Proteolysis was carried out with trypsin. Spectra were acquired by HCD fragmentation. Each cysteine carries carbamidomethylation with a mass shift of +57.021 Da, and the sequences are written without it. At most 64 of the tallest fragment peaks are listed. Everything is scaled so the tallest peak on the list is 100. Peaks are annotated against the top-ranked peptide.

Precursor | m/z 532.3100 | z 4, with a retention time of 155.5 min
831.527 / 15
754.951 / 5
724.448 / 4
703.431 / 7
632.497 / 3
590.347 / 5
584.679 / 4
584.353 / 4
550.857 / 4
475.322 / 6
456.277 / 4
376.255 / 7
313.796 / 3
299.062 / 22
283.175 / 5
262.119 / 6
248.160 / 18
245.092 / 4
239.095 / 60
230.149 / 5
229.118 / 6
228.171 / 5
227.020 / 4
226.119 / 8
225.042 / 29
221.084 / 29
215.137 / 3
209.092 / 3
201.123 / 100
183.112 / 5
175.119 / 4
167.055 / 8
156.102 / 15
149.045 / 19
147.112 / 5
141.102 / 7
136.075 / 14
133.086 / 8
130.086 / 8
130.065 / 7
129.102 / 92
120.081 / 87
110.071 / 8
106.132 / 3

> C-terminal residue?
It is lysine (K).

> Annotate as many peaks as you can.
147.112: y1 | 248.160: y2 | 376.255: y3 | 475.322: y4 | 590.347: y5 | 703.431: y6 | 831.527: y7 | 550.857: y10(2+) | 754.951: y14(2+) | 584.353: y16(3+) | 229.118: b2 | 129.102: y1-H2O | 130.086: y1-NH3 | 230.149: y2-H2O | 201.123: a2 | 228.171: internal VK | 262.119: internal FN | 456.277: internal VKLD | 120.081: imm(F)

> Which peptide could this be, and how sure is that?
  DIFNKGFGFGLVKLDVKTK (90%)

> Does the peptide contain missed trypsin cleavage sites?
The missed-cleavage count is 3, with no cut after K5, K13 and K17.

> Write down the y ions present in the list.
y1, y2, y3, y4, y5, y6, y7, y10, y14 and y16.